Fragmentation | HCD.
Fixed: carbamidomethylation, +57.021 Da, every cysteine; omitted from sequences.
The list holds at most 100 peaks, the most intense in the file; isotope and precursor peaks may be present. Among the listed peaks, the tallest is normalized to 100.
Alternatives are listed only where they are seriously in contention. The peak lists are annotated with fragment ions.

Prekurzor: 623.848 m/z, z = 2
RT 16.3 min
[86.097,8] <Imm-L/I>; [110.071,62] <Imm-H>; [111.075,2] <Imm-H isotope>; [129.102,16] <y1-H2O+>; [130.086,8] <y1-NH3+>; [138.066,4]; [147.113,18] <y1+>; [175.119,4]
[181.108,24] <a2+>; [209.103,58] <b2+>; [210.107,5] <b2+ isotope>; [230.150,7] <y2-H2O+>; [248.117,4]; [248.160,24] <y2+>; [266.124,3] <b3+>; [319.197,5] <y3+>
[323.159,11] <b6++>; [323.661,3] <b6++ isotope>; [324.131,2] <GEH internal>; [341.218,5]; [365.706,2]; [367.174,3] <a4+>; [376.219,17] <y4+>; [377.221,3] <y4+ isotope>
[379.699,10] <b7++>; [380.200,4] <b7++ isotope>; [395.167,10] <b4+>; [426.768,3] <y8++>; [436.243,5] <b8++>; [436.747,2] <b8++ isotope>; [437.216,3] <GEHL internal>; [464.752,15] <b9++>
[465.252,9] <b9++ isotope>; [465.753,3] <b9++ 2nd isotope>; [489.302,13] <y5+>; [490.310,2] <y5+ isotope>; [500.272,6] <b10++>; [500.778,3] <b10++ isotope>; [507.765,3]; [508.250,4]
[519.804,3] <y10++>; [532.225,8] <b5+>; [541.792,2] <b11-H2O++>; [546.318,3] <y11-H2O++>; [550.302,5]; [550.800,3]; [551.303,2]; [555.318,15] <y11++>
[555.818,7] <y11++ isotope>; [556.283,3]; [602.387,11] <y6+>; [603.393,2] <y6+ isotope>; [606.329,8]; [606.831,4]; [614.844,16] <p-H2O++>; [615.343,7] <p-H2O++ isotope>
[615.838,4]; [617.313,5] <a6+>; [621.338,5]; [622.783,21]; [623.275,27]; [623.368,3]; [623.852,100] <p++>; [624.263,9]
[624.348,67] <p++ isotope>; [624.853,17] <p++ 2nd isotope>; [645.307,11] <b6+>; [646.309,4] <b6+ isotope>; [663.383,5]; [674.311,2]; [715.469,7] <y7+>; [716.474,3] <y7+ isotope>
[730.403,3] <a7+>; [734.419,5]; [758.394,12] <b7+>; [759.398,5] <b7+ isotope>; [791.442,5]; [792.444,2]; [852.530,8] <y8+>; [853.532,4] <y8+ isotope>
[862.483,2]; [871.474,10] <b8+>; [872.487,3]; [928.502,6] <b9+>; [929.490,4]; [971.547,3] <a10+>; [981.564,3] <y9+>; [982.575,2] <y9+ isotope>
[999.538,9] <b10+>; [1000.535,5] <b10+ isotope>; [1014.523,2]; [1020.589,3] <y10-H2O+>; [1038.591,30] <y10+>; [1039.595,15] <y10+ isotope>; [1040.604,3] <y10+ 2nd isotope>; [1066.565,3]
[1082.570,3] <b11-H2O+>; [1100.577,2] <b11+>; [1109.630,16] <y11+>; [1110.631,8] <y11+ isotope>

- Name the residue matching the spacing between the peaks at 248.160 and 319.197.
  The residue mass of alanine (A) is 71.037, which matches the gap of 71.037.

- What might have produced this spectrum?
  HAGEHLLLGATK
Reliability: high, 99%

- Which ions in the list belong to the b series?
  b2, b3, b4, b5, b6, b7, b8, b9, b10 and b11.

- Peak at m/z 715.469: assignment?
  Identity of m/z 715.469: y7+ - the last 7 residues (LLLGATK), charge 1+.

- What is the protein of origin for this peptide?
  Hepatocyte nuclear factor 4-alpha (HNF4A, P41235), residues 223 to 234; number of other genes with the same peptide: 1.